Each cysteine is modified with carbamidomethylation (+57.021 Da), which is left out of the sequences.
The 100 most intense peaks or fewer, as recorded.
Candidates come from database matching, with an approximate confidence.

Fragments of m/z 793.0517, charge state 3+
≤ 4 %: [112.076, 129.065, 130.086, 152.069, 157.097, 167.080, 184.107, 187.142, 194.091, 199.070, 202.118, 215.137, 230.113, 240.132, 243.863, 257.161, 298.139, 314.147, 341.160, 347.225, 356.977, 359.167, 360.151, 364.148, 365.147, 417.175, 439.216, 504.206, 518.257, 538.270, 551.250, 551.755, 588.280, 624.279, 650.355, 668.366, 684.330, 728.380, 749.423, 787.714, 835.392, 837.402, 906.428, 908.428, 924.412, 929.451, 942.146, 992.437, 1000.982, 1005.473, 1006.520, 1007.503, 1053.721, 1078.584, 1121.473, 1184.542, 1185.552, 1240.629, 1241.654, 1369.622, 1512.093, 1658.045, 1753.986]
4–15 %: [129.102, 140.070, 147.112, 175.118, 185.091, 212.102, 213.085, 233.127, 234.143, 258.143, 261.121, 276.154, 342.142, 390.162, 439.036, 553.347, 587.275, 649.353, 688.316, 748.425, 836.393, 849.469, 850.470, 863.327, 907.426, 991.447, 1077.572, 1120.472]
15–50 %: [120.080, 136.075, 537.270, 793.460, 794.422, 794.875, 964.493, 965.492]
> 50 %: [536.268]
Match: QTFGSSGTDKQYLN(deam)TVIPYEK
Assignment confidence: 99%
PTMs: deamidation on N14
Calculated mass: 2376.1485 Da
From protein: Fasciculation and elongation protein zeta-1 (FEZ1, Q99689)
Protein positions: 330-350
Assigned peaks: y1 (147.112), y2 (276.154), y3 (439.216), y4 (536.268), y5 (649.353), y6 (748.425), y7 (849.469), y8 (964.493), y9 (1077.572), y10 (1240.629), y18++ (1000.982), b2 (230.113), y1-H2O (129.102), y1-NH3 (130.086), y2-H2O (258.143), y4-H2O (518.257), b2-H2O (212.102), b2-NH3 (213.085), b3-H2O (359.167), b3-NH3 (360.151), b4-NH3 (417.175), b5-NH3 (504.206), b10-H2O (991.447), b10-NH3 (992.437), b11-NH3 (1120.472), a2 (202.118), int. PY-CO (233.127), int. KQ (257.161), int. PY (261.121), int. PYE (390.162), F immonium (120.080), Y immonium (136.075), y4 isotope (537.270), y4 2nd isotope (538.270), y5 isotope (650.355), y6 isotope (749.423), y7 isotope (850.470), y8 isotope (965.492), y9 isotope (1078.584), b11-NH3 isotope (1121.473)

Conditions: Organism of origin: Homo sapiens. Proteolytic enzyme: trypsin. Fragmentation method: HCD.